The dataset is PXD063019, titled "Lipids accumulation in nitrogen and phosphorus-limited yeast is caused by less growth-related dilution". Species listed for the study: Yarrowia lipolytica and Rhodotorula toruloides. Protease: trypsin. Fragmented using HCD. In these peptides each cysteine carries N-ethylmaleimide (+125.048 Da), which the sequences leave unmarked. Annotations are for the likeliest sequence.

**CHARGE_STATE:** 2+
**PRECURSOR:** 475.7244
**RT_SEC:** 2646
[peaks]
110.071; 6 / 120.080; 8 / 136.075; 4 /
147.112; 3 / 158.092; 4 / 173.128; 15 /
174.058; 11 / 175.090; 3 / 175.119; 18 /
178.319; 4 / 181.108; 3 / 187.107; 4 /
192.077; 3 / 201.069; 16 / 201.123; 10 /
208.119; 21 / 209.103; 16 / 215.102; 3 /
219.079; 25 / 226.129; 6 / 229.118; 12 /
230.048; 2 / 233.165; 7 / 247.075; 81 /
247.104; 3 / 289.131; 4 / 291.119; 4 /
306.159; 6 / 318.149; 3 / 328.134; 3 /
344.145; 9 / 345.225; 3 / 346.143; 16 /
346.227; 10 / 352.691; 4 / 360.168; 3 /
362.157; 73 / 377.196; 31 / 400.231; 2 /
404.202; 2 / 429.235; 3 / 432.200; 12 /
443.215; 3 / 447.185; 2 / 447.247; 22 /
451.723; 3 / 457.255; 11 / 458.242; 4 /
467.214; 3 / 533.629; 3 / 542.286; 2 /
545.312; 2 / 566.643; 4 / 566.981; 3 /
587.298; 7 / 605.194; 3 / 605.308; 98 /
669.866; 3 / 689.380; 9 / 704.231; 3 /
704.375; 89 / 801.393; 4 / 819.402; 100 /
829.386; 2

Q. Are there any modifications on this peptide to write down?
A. Nope.

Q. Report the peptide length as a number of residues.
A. Length: 8 residues.

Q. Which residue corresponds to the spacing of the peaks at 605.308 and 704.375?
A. For a gap of 99.067, the match is valine (V), with residue mass 99.068.

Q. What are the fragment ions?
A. 175.119 y(1), 306.159 y(2), 377.196 y(3), 605.308 y(5), 704.375 y(6), 352.691 y(6)^2, 819.402 y(7), 247.075 b(2), 346.143 b(3), 158.092 y(1)-17, 289.131 y(2)-17, 360.168 y(3)-17, 587.298 y(5)-18, 801.393 y(7)-18, 328.134 b(3)-18, 219.079 a(2), 318.149 a(3), 467.214 precursor-17^2, 187.107 int(DV-28), 201.123 int(VE-28), 215.102 int(DV), 229.118 int(VE), 344.145 int(DVE), 443.215 int(DVEV)

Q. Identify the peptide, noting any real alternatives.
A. MDVEVAMR
Certainty: high

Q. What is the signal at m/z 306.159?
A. m/z 306.159 corresponds to y(2), i.e. the last 2 residues (MR), charge 1+.

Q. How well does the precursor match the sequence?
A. The deviation from the calculated m/z of 475.7253 is -2.0 ppm.

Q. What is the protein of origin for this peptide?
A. RNA helicase (AAT19DRAFT_11595, A0A2S9ZW09, Rhodotorula toruloides), residues 389 to 396 (shared; other genes: 3).